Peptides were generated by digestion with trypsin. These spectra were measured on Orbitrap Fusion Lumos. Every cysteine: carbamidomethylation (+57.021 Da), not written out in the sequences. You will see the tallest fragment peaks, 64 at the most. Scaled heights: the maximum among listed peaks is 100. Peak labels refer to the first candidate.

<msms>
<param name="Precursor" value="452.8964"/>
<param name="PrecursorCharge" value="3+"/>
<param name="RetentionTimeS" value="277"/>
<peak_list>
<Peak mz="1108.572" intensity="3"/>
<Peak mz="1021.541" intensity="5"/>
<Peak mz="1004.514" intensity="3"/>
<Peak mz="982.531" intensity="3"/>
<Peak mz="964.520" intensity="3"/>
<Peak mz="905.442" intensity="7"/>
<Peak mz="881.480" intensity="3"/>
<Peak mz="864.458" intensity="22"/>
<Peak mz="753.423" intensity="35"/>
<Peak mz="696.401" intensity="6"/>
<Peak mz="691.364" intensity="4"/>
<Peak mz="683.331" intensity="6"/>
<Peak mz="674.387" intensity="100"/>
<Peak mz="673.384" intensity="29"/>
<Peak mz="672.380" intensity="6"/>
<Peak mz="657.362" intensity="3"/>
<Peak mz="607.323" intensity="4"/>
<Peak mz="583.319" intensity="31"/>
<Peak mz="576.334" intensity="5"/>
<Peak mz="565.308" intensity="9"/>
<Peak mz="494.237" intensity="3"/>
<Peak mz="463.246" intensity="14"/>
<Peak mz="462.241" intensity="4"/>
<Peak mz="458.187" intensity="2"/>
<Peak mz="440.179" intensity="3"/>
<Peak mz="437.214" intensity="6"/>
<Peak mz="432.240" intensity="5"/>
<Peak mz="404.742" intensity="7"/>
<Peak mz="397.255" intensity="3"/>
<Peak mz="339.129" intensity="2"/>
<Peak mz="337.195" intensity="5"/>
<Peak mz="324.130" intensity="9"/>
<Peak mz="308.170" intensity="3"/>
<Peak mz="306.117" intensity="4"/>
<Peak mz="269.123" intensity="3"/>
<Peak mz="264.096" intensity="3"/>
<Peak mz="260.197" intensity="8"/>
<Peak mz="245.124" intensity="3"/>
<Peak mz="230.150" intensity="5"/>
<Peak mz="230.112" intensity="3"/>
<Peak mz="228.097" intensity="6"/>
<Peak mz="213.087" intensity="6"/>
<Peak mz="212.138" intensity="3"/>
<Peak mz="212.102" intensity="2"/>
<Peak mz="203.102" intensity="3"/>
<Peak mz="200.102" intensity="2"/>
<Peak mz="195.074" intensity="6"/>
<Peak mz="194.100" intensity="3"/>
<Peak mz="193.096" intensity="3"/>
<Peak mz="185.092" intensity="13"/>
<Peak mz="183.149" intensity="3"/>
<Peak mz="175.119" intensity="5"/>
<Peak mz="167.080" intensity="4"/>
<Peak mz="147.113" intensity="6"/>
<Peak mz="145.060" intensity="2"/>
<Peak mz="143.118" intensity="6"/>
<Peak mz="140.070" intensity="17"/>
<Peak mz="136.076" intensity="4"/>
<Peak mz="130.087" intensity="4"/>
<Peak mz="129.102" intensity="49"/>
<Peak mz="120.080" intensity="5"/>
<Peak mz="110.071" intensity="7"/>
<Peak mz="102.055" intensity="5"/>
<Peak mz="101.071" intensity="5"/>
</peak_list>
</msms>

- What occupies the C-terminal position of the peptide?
  That is lysine (K).

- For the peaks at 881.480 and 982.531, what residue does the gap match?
  The peaks are 101.051 apart, matching threonine (T) with residue mass 101.048.

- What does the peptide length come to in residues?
  It has 13 residues.

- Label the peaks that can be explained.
  129.102,y1-H2O
753.423,y7
583.319,y5
864.458,y8-NH3
324.130,EGH internal
565.308,y5-H2O
260.197,y2
110.071,imm H
696.401,y6
147.113,y1
437.214,IEGH internal
213.087,b2-H2O
432.240,y8-H2O^2+
101.071,imm Q
102.055,a1
1021.541,y10-H2O
130.087,y1-NH3
306.117,EGH-H2O internal
1108.572,y11-H2O
397.255,y3
203.102,a2
964.520,y9-H2O
881.480,y8
982.531,y9
308.170,GHL internal
458.187,b5-H2O

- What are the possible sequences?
  ETSGTQGIEGHLK
How sure: 99%
Other possibilities: n/a

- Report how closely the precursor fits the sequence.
  Referenced to the computed m/z of 452.8966, the error is -0.5 ppm.

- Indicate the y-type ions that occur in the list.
  y1, y2, y3, y5, y6, y7, y8 and y9.